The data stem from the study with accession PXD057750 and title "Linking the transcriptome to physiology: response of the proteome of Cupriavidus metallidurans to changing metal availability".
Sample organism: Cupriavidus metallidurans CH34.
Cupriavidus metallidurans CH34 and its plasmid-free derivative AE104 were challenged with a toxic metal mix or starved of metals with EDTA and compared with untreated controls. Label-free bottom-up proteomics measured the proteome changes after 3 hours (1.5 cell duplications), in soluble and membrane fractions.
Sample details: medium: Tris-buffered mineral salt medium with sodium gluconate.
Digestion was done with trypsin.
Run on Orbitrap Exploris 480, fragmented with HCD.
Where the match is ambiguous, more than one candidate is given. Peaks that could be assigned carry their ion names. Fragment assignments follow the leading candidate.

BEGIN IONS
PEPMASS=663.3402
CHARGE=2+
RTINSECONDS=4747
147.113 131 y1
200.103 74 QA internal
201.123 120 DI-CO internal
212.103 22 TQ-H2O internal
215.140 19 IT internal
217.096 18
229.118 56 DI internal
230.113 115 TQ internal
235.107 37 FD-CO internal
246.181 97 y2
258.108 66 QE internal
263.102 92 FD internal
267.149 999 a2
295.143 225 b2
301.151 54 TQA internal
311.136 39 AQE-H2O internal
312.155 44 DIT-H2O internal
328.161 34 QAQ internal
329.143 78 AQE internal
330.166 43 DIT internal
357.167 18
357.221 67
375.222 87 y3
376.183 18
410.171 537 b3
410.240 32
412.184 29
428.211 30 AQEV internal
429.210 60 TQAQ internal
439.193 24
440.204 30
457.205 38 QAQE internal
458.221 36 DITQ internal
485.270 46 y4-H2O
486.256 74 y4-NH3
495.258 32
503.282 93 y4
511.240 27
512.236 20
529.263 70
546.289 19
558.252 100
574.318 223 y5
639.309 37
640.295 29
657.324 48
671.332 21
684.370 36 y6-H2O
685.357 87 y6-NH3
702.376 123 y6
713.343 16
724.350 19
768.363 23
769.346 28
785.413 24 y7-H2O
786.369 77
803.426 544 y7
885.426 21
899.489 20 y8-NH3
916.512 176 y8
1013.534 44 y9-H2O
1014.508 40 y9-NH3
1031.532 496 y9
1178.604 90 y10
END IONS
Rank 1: FFDITQAQEVK (prob. 0.99)
Intensity explained: 86% | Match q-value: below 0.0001 | Protein match: Trigger factor (tig, Q1LM61) | Protein positions: 75-85 | Protein's organism: Cupriavidus metallidurans